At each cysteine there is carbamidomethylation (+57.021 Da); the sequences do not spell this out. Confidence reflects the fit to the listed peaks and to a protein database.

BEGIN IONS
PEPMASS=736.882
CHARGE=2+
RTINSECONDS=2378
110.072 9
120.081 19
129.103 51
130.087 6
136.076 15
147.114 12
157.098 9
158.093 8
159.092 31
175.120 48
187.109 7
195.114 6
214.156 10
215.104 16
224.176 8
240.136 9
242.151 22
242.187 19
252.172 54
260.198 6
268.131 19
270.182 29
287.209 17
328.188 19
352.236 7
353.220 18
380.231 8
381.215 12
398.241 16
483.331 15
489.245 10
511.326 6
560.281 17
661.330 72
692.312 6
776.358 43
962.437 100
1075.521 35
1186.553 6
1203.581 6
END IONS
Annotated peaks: y1 = 175.120, y4 = 489.245, y5 = 560.281, y6 = 661.330, y7 = 776.358, y8 = 962.437, y9 = 1075.521, b4 = 398.241, b5 = 511.326, y1-NH3 = 158.093, b4-H2O = 380.231, b4-NH3 = 381.215, a5 = 483.331, immonium W = 159.092
Best candidate: VNLAIWDTAGQER
Reliability: probable, 90%
Other possibilities: n/a
Modifications: none | Chemical formula: C64H101N19O21 | Calculated monoisotopic mass: 1471.7419 Da | Share of listed intensity explained: 51% | Backbone bonds with an ion: 7 of 12 | Measured neutral mass: 1471.749 Da | Order not fixed by the main ion series: V1-A4, G10-E12

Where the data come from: Sample organism: Homo sapiens. Conditions of this sample: clinical group: histologically normal; time: adult; material: B cells; extract: basic reversed-phase peptide fractionation; method: basic reversed-phase fractionation, LTQ Orbitrap Velos; fraction: 22. Fragmented using HCD.